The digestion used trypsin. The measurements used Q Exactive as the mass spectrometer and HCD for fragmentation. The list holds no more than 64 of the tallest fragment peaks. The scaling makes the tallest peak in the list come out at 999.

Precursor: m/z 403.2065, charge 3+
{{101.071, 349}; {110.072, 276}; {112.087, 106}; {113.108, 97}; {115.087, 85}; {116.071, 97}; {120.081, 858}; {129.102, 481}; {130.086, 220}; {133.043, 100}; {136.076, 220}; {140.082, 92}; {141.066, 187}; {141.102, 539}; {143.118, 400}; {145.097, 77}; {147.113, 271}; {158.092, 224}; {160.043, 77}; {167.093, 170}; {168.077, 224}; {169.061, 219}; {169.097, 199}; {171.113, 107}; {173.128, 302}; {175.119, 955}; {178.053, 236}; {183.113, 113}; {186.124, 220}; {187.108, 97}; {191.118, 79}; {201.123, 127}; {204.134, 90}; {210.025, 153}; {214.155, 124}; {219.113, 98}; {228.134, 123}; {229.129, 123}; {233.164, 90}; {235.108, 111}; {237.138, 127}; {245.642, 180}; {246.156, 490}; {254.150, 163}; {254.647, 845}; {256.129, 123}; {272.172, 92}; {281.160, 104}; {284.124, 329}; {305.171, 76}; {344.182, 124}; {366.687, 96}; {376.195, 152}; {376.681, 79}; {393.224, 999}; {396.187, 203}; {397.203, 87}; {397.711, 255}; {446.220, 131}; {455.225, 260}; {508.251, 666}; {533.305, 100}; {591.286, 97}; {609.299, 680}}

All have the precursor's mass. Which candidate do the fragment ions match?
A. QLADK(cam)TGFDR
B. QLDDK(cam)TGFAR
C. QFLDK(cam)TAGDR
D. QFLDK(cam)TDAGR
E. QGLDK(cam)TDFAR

E - QGLDK(cam)TDFAR.

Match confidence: fairly high
Matched peaks: a1 (101.071) | R-NH3 immonium (112.087) | F immonium (120.081) | GL-CO internal (143.118) | a2 (158.092) | b2-H2O (168.077) | b2-NH3 (169.061) | GL internal (171.113) | y1 (175.119) | FA-CO internal (191.118) | FA internal (219.113) | y2-NH3 (229.129) | y2 (246.156) | b3-H2O (281.160) | y3-NH3 (376.195) | y3 (393.224) | b4-H2O (396.187) | prec-H2O+++ (397.203) | y6++ (397.711) | y7-H2O++ (446.220) | y7++ (455.225) | y4 (508.251) | y5-H2O (591.286) | y5 (609.299)